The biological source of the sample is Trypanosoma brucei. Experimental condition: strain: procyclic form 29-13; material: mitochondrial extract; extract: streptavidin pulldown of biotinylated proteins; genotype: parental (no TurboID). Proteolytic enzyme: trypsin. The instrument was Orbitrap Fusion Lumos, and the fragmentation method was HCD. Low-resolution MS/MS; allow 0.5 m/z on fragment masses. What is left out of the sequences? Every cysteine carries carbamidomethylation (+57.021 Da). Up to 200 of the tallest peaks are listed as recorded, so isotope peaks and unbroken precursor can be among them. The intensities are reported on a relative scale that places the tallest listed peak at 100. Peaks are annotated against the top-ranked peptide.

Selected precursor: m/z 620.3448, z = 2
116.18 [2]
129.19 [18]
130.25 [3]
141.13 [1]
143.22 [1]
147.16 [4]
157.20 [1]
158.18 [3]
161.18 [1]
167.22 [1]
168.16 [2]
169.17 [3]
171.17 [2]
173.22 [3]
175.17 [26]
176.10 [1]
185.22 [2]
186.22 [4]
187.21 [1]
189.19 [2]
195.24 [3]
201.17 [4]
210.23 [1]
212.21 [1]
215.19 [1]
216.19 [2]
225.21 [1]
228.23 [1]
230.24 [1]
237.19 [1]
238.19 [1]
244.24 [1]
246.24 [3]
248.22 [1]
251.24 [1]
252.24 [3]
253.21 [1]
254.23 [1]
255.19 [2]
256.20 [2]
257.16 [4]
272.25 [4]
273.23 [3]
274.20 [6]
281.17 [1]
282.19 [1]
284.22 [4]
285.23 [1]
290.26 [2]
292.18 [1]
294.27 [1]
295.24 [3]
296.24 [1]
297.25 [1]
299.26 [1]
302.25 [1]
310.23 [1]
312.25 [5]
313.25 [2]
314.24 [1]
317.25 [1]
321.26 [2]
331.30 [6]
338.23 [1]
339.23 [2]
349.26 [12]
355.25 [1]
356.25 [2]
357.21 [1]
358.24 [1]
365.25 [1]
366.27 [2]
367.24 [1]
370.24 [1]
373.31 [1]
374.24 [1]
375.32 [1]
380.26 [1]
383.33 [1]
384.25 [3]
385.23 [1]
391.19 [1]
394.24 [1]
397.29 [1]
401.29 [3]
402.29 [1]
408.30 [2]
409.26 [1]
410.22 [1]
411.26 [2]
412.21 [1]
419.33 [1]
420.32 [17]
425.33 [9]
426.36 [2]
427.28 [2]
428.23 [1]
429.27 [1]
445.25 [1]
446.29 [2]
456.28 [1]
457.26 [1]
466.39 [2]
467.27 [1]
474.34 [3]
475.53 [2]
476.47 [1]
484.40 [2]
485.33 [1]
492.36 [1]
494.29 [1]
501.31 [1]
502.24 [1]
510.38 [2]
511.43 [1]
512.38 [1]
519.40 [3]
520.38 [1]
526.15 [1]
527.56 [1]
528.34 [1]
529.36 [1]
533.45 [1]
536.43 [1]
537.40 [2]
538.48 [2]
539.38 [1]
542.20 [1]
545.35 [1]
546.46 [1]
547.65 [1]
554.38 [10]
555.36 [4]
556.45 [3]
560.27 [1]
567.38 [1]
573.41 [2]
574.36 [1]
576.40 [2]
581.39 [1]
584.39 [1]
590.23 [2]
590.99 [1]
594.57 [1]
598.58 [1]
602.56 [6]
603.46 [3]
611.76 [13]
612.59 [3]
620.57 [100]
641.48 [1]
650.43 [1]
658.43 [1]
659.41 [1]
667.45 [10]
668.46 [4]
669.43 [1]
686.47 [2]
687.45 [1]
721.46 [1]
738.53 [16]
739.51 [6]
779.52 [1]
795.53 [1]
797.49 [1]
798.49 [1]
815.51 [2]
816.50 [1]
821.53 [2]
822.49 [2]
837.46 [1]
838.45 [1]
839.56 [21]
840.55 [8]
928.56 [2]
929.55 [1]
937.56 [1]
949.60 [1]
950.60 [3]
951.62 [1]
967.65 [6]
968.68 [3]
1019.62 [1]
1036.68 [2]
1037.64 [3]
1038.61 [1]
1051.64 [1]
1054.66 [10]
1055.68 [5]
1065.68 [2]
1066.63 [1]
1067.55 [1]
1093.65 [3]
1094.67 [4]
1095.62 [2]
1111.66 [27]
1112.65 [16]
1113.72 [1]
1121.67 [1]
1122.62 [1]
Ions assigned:
| m/z | ion |
|---|---|
| 175.17 | y1 |
| 312.25 | y2 |
| 425.33 | y3 |
| 554.38 | y4 |
| 667.45 | y5 |
| 738.53 | y6 |
| 839.56 | y7 |
| 420.32 | y7^2 |
| 967.65 | y8 |
| 1054.66 | y9 |
| 1111.66 | y10 |
| 186.22 | b2 |
| 273.23 | b3 |
| 401.29 | b4 |
| 502.24 | b5 |
| 573.41 | b6 |
| 686.47 | b7 |
| 815.51 | b8 |
| 928.56 | b9 |
| 1065.68 | b10 |
| 295.24 | y2-NH3 |
| 821.53 | y7-H2O |
| 822.49 | y7-NH3 |
| 949.60 | y8-H2O |
| 950.60 | y8-NH3 |
| 1093.65 | y10-H2O |
| 1094.67 | y10-NH3 |
| 168.16 | b2-H2O |
| 169.17 | b2-NH3 |
| 255.19 | b3-H2O |
| 256.20 | b3-NH3 |
| 384.25 | b4-NH3 |
| 797.49 | b8-H2O |
| 373.31 | a4 |
| 474.34 | a5 |
| 611.76 | precursor-H2O^2 |
| 385.23 | b4-NH3 iso1 |
| 426.36 | y3 iso1 |
| 574.36 | b6 iso1 |
| 687.45 | b7 iso1 |
| 739.51 | y6 iso1 |
| 816.50 | b8 iso1 |
| 840.55 | y7 iso1 |
| 929.55 | b9 iso1 |
| 951.62 | y8-NH3 iso1 |
| 968.68 | y8 iso1 |
| 1055.68 | y9 iso1 |
| 1066.63 | b10 iso1 |
| 1095.62 | y10-NH3 iso1 |
| 1112.65 | y10 iso1 |
Best match: KGSQTAIELHR
Probability correct: 99%
Alternatives: none
Modifications: none
Chemical formula: C52H90N18O17
Calculated mass: 1238.6731 Da
Precursor error: +1.5 ppm
Bond coverage: 10 of 10
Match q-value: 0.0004
Organism: Trypanosoma brucei
Residues the ladder does not order: none